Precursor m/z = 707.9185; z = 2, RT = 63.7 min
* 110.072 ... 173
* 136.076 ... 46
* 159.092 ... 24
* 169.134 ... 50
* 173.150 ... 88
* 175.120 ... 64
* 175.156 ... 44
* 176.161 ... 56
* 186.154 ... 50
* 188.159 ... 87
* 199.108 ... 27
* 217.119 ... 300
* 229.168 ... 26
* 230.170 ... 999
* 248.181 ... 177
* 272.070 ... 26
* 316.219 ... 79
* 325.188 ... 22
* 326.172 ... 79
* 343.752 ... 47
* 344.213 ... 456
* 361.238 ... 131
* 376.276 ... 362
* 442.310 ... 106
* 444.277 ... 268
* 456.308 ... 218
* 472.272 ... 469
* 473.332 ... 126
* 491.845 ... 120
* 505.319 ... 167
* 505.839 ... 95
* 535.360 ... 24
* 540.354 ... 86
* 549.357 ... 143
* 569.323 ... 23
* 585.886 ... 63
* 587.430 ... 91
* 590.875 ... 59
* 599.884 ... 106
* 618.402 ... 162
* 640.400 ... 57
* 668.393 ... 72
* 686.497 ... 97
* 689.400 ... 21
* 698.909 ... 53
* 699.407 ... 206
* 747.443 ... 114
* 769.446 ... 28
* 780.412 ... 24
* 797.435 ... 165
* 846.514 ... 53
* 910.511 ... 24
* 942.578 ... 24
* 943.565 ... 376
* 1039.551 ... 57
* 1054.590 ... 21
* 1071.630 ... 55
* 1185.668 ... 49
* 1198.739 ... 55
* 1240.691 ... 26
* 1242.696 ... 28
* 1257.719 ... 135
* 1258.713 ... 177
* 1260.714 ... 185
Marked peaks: y1 +K[+229.1629] at 376.276, y2 +E at 505.319, y3 +I at 618.402, y4 +E at 747.443, y5 +V at 846.514, y6 +P at 943.565, y7 +Q at 1071.630, b1 +[+229.1629]-N at 344.213, b2 +Q at 472.272, b3 +P at 569.323, b4 +V at 668.393, b5 +E at 797.435, b6 +I at 910.511, y7-NH3 at 1054.590, b5-NH3 at 780.412, a1 at 316.219, a2 at 444.277, a4 at 640.400, p-H2O++ at 698.909, p-NH3++ at 699.407, internal QPV at 325.188, internal PVE at 326.172, intact tag at 230.170
Candidate sequences:
1) [+229.1629]-NQPVEIEK[+229.1629] (confident, 99%)
PTMs: a TMT 6/10/11-plex tag on the N-terminus and a TMT 6/10/11-plex tag on K8
Mass error: -0.6 ppm
Matched intensity: 55%
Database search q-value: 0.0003
Order taken from the database: none

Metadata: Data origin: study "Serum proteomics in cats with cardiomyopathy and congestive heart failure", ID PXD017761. The sample was prepared from Felis catus. Sample conditions: material: serum. Proteins were proteolysed with trypsin. The instrument used was Q Exactive.